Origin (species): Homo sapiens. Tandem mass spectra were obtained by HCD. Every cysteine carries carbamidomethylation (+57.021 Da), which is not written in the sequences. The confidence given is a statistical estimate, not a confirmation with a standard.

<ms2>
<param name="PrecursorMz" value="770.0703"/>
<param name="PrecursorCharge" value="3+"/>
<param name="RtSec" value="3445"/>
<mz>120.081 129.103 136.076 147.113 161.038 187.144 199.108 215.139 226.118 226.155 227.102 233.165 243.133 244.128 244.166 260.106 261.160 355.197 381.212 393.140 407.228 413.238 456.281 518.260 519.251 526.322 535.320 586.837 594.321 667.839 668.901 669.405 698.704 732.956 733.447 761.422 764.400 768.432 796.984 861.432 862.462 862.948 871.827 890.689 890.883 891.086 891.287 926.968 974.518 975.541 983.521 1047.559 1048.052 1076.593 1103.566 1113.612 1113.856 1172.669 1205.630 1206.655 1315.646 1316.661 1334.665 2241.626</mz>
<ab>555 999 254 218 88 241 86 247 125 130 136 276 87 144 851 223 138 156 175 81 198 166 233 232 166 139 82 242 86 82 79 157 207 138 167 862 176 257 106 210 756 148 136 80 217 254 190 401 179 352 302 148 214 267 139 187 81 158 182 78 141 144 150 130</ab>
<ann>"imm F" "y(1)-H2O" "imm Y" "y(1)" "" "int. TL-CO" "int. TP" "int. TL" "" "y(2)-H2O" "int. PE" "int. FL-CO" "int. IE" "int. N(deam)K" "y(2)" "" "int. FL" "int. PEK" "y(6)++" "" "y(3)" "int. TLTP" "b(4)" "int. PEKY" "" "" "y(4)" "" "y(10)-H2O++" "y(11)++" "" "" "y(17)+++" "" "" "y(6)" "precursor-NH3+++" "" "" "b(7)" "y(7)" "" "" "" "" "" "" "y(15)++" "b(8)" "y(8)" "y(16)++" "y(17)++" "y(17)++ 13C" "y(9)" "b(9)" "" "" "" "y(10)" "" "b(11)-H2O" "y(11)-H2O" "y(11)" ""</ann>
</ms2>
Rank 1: VN(deam)KIEEFLEETLTPEKYPK
How sure: 0.99
Not ruled out: nothing close
Calculated monoisotopic mass: 2307.1886 Da
Share of listed intensity explained: 75%
Cleavages seen: 14 of 18
Measured neutral mass: 2307.189 Da